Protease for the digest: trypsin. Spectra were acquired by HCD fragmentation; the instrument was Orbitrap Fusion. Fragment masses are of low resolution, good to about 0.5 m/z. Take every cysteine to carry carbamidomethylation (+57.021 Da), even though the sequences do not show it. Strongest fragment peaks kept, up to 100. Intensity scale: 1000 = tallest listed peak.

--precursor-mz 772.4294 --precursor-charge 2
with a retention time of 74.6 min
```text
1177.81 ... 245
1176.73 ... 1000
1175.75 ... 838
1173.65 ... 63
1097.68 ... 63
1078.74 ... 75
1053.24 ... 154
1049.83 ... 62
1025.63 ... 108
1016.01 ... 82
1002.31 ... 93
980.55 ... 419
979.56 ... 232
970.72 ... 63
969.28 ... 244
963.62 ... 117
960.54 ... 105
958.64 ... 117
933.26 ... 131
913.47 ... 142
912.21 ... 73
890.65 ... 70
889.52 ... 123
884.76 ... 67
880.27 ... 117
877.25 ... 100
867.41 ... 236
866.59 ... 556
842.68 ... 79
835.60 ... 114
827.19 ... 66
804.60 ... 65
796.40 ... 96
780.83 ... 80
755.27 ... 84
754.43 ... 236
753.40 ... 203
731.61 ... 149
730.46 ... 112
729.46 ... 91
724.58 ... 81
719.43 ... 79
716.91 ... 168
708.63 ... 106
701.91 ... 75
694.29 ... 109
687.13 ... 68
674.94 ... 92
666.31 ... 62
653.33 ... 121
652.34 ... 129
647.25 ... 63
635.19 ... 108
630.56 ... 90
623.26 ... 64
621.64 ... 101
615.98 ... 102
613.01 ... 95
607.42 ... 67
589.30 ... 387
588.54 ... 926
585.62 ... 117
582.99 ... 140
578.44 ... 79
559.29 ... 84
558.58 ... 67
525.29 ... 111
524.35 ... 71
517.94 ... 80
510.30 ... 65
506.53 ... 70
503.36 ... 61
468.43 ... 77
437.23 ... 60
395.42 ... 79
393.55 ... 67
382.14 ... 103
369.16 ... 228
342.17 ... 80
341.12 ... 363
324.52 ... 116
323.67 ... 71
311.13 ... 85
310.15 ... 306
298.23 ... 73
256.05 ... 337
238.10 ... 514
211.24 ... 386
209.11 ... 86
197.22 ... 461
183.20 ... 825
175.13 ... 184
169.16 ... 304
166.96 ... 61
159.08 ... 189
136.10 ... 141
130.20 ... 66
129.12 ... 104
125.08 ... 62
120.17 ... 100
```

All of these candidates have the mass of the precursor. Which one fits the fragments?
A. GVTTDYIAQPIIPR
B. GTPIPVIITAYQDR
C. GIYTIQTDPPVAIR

GTPIPVIITAYQDR (B). Series b and y, matched ions: 2 for A, 12 for B and 3 for C.

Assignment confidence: almost certain
Peaks accounted for: y10++ (588.54); y10+ (1175.75); y7+ (866.59); b3-H2O+ (238.10); b3+ (256.05); y7+ M+1 (867.41); y8+ (979.56); b4+ (369.16); y6+ (753.40); b2+ (159.08); y1+ (175.13); Y immonium (136.10); y5+ (652.34); b10+ (963.62); y9+ (1078.74)